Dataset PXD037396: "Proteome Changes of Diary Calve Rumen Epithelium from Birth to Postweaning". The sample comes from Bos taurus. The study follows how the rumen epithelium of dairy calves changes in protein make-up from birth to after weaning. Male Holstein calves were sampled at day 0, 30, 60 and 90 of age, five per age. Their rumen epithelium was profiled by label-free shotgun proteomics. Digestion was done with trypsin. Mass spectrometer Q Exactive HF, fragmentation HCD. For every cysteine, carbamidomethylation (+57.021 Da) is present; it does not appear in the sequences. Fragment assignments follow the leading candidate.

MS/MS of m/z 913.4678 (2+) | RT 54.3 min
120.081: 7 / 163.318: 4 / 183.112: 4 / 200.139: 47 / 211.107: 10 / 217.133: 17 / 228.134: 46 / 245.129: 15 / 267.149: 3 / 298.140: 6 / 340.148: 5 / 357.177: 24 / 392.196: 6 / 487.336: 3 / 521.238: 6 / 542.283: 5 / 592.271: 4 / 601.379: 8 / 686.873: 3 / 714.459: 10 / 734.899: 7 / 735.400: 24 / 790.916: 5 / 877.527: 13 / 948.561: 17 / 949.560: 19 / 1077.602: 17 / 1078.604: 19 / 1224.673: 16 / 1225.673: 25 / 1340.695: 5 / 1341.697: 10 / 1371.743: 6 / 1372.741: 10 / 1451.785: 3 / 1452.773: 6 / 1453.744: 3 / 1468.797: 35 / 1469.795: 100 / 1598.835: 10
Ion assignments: none made
Top hit: unidentified
Measured neutral mass: 1824.921 Da